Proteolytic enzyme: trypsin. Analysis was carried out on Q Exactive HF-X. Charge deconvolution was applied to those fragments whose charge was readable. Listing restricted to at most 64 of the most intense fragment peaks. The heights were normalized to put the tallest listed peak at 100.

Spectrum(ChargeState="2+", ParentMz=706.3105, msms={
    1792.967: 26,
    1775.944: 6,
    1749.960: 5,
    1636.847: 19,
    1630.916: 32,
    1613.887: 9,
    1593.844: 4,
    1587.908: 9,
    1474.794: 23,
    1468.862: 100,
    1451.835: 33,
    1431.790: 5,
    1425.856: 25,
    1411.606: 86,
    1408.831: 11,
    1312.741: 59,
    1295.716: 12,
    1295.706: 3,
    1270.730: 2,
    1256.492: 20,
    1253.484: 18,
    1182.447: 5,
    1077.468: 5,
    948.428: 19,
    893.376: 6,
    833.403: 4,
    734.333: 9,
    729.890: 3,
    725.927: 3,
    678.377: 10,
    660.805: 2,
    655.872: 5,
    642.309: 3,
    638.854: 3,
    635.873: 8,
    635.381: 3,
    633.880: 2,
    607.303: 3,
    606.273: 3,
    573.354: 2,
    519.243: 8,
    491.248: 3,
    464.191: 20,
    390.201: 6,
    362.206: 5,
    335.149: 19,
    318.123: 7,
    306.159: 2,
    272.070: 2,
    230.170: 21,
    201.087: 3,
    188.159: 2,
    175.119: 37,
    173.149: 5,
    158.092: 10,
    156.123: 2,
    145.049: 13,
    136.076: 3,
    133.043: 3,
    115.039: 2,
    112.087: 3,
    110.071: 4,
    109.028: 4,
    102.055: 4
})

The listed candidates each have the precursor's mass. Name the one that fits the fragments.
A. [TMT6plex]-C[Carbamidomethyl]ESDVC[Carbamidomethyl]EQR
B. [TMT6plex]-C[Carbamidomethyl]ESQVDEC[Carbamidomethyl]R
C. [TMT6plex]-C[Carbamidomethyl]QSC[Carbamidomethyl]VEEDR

B fits best. Totals of matched b and y ions: 5 for A, 11 for B and 2 for C.

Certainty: 0.99
Identified fragments:
imm(E)	102.055
imm(R-17)	112.087
imm(C(cam))	133.043
y(1)-17	158.092
y(1)	175.119
cleaved tag	230.170
y(2)-17	318.123
y(2)	335.149
a(1)	362.206
b(1)	390.201
y(3)	464.191
a(2)	491.248
b(2)	519.243
b(3)	606.273
b(4)	734.333
b(5)	833.403
y(7)	893.376
b(6)	948.428
b(7)	1077.468
p	1411.606